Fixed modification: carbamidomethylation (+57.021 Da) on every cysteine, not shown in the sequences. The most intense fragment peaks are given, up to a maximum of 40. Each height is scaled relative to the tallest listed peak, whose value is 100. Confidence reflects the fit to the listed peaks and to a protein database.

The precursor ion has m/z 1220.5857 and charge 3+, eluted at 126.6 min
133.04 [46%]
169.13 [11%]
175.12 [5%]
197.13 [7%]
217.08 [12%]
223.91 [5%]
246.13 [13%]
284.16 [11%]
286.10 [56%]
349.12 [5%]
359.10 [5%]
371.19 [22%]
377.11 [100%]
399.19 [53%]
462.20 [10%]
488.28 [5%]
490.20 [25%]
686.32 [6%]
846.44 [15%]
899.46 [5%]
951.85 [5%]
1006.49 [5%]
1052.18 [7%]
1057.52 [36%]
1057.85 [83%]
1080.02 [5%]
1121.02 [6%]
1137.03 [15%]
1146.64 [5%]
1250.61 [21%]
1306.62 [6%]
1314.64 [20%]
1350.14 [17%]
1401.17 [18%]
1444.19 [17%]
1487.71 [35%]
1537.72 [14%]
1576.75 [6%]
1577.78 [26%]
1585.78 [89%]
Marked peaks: 175.12 y1+, 846.44 y8+, 1006.49 y18++, 1080.02 y19++, 1250.61 y22++, 1314.64 y23++, 1350.14 y24++, 1444.19 y26++, 1487.71 y27++, 1585.78 y29++, 217.08 b2+, 377.11 b3+, 490.20 b4+, 686.32 b6+, 1577.78 y14-H2O+, 1576.75 y29-H2O++, 359.10 b3-H2O+, 349.12 a3+, 462.20 a4+, 169.13 internal PV-CO, 197.13 internal PV, 284.16 internal PVS, 371.19 internal PVSS, 133.04 C(cam) immonium
Match: TDCLPVSSTAQNINFSESIQNYTDKSAQNLASR
Chance of being right: 0.90
Modified residues: only the fixed ones | Calculated monoisotopic mass: 3658.7169 Da | Precursor mass error: +5.0 ppm | Share of listed intensity explained: 61% | Protein match: RecQ-like DNA helicase BLM (BLM, P54132) | Residues: 605-637 | Species: Homo sapiens | Order taken from the database: T1-D2, P5-V6, S8-T9, N12-N14, S16-K25, S26-S32

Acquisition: In terms of species, the sample is from Homo sapiens. Enzyme: trypsin. Peptides were fragmented with HCD.